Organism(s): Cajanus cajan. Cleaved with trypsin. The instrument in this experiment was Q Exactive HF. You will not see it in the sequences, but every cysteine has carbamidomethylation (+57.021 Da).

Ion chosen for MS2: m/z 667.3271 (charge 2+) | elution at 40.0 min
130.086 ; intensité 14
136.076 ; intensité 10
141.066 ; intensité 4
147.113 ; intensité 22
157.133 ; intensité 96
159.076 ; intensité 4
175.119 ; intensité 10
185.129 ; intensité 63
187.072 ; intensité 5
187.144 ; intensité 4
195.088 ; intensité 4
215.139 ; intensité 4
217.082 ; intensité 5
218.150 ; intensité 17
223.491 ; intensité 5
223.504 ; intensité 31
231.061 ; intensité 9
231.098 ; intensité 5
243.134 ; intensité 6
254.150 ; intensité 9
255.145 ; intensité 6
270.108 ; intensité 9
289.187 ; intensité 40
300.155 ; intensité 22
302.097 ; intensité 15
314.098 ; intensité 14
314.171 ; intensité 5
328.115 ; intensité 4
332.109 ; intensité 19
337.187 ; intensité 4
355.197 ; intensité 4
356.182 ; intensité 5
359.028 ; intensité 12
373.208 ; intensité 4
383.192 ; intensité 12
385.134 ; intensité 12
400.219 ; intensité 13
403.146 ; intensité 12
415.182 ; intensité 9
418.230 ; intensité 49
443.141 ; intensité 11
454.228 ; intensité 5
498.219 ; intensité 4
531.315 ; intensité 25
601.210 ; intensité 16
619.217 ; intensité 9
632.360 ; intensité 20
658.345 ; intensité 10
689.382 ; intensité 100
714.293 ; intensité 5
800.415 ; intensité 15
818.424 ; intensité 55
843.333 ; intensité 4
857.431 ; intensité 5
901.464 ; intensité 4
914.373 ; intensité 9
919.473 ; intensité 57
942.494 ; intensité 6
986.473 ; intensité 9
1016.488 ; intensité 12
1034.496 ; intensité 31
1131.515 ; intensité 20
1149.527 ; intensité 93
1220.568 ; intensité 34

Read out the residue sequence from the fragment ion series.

Neutral precursor mass: 1332.640 Da, from m/z 667.3271 at charge 2+.

y ions: C-terminus first, starting mass water plus a proton (19.018):
y1 147.113: +128.095 = K
y2 218.150: +71.037 = A
y3 289.187: +71.037 = A
y4 418.230: +129.043 = E
y5 531.315: +113.085 = L/I
y6 632.360: +101.045 = T
y7 689.382: +57.022 = G
y8 818.424: +129.042 = E
y9 919.473: +101.049 = T
y10 1034.496: +115.023 = D
y11 1149.527: +115.031 = D
y12 1220.568: +71.041 = A
Beyond the last y ion, up to the whole peptide (MH+): 113.08 = L/I

We read the b series from the N-terminus, starting from a proton (1.007):
b2 185.129: +184.122 = a gap that could be A + L/I
b3 300.155: +115.026 = D
b4 415.182: +115.027 = D

The matched peptide reads LADDTEGTIEAAK and has a calculated mass of 1332.641 Da. These steps cannot tell L from I.

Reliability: secure, 99%
Marked peaks:
- y1, 147.113
- y2, 218.150
- y3, 289.187
- y4, 418.230
- y5, 531.315
- y6, 632.360
- y7, 689.382
- y8, 818.424
- y9, 919.473
- y10, 1034.496
- y11, 1149.527
- y12, 1220.568
- b2, 185.129
- b3, 300.155
- b4, 415.182
- y1-NH3, 130.086
- y4-H2O, 400.219
- y8-H2O, 800.415
- y9-H2O, 901.464
- y10-H2O, 1016.488
- y11-H2O, 1131.515
- b5-H2O, 498.219
- a2, 157.133
- int(GT-H2O), 141.066
- int(GT), 159.076
- int(AD), 187.072
- int(TI-CO), 187.144
- int(TI), 215.139
- int(DT), 217.082
- int(DD), 231.061
- int(TE), 231.098
- int(IE), 243.134
- int(ADD), 302.097
- int(DDT-H2O), 314.098
- int(IEA), 314.171
- int(DDT), 332.109
- int(ADDT), 403.146